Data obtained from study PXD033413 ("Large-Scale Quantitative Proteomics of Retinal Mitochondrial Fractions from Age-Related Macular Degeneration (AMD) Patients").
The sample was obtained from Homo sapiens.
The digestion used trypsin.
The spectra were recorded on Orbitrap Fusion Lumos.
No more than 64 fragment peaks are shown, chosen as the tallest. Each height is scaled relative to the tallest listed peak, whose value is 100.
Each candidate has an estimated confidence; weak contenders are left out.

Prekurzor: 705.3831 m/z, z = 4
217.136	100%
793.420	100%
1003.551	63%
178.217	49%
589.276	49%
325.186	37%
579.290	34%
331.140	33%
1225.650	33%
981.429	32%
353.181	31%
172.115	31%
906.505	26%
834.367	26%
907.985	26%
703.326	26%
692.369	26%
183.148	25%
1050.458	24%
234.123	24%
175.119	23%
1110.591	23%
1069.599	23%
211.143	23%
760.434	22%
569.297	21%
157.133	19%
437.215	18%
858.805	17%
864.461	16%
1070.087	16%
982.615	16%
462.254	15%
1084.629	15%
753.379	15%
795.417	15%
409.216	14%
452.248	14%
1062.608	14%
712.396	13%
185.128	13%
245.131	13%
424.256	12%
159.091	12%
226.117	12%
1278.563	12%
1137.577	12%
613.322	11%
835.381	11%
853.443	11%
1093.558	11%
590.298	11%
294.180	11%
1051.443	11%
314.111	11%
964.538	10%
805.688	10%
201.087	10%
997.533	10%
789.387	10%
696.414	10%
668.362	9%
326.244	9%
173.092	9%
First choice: MIGLEHPLIPVQHQYVVTSTISEVK
Probability correct: 90%
Mods: none
Elemental formula: C128H208N32O37S
Explained intensity: 20%
Bonds covered: 8 of 24
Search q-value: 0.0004
Neutral mass: 2817.503 Da
Peak labels:
217.136	100% <a2>
793.420	100% <unassigned>
1003.551	63% <unassigned>
178.217	49% <unassigned>
589.276	49% <unassigned>
325.186	37% <unassigned>
579.290	34% <unassigned>
331.140	33% <unassigned>
1225.650	33% <y11>
981.429	32% <unassigned>
353.181	31% <unassigned>
172.115	31% <unassigned>
906.505	26% <unassigned>
834.367	26% <unassigned>
907.985	26% <y16 2+>
703.326	26% <unassigned>
692.369	26% <unassigned>
183.148	25% <unassigned>
1050.458	24% <unassigned>
234.123	24% <unassigned>
175.119	23% <unassigned>
1110.591	23% <unassigned>
1069.599	23% <y19 2+>
211.143	23% <unassigned>
760.434	22% <unassigned>
569.297	21% <unassigned>
157.133	19% <unassigned>
437.215	18% <unassigned>
858.805	17% <y23 3+>
864.461	16% <y8>
1070.087	16% <unassigned>
982.615	16% <unassigned>
462.254	15% <y4>
1084.629	15% <unassigned>
753.379	15% <unassigned>
795.417	15% <unassigned>
409.216	14% <unassigned>
452.248	14% <unassigned>
1062.608	14% <y10>
712.396	13% <unassigned>
185.128	13% <unassigned>
245.131	13% <b2>
424.256	12% <unassigned>
159.091	12% <unassigned>
226.117	12% <unassigned>
1278.563	12% <unassigned>
1137.577	12% <unassigned>
613.322	11% <unassigned>
835.381	11% <unassigned>
853.443	11% <unassigned>
1093.558	11% <unassigned>
590.298	11% <unassigned>
294.180	11% <unassigned>
1051.443	11% <unassigned>
314.111	11% <unassigned>
964.538	10% <y17 2+>
805.688	10% <unassigned>
201.087	10% <unassigned>
997.533	10% <unassigned>
789.387	10% <unassigned>
696.414	10% <unassigned>
668.362	9% <y12-H2O 2+>
326.244	9% <unassigned>
173.092	9% <unassigned>